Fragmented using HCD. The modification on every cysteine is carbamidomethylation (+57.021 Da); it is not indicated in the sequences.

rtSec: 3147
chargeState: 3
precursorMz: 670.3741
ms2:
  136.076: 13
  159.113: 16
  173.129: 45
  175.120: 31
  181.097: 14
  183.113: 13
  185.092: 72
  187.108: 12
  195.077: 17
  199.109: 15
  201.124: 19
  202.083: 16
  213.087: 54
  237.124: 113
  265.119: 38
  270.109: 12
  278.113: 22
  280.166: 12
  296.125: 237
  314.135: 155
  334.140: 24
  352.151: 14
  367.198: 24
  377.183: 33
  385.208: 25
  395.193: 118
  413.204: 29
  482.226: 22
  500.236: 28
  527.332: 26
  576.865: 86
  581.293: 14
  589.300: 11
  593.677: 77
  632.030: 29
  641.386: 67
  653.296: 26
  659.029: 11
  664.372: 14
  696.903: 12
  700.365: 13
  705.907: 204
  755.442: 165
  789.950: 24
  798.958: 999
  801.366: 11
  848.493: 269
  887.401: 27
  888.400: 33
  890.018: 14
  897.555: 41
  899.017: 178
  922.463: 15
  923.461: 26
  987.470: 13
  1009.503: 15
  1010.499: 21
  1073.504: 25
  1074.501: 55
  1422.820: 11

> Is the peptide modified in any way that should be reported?
No modifications to list.

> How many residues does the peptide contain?
The peptide has 18 residues.

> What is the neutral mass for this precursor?
2008.100 Da; that is (m/z − 1.00728) times 3.

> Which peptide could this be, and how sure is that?
DPTVSVEEVRPQITALVR - confident

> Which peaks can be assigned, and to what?
y1 +R 175.120
y8 897.555
y9^2 +R 527.332
y10^2 +V 576.865
y11^2 +E 641.386
y12^2 +E 705.907
y13^2 +V 755.442
y14^2 +S 798.958
y15^2 +V 848.493
y16^2 +T 899.017
y17^3 +P 632.030
b2 +DP 213.087
b3 +T 314.135
b4 +V 413.204
b5 +S 500.236
y12-H2O^2 696.903
y14-H2O^2 789.950
y16-H2O^2 890.018
b2-H2O 195.077
b3-H2O 296.125
b4-H2O 395.193
b5-H2O 482.226
b6-H2O 581.293
a2 185.092
a4 385.208
parent-H2O^3 664.372
internal VS-CO 159.113
internal TV-CO 173.129
internal PT-H2O 181.097
internal TV-H2O 183.113
internal VS 187.108
internal PT 199.109
internal TV 201.124